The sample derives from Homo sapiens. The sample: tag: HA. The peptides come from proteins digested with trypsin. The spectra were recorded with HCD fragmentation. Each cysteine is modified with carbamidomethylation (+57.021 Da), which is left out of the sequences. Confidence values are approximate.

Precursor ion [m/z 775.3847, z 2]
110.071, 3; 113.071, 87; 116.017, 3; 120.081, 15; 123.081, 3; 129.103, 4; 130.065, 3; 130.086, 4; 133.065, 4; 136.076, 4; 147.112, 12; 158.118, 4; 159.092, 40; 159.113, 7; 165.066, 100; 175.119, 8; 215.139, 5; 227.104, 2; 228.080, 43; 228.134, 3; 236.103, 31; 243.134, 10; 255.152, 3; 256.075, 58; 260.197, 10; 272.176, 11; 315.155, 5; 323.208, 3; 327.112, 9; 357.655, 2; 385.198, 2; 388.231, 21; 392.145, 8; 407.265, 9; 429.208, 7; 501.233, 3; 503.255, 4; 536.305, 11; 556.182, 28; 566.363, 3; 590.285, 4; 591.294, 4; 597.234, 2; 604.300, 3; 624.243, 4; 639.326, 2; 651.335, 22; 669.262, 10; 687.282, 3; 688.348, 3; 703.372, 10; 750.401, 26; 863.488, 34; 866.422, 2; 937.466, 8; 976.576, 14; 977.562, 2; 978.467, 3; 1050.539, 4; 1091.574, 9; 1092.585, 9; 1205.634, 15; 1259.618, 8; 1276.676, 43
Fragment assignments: 256.08 is b2-H2O; 1276.68 is y11; 863.49 is y7; 556.18 is b5-H2O; 750.40 is y6; 651.34 is y5; 1205.63 is y10; 120.08 is F immonium; 976.58 is y8; 147.11 is y1; 536.31 is y4; 669.26 is b6-H2O; 260.20 is y2; 327.11 is b3-H2O; 407.27 is y3; 392.15 is internal-DEF; 130.09 is y1-NH3; 129.10 is y1-H2O; 687.28 is b6
Best hit: [+42.0106]-ACANDLLVDEFLK, probability 0.99
Precursor mass error: +3.5 ppm
Matched intensity: 40%
Taxon: Homo sapiens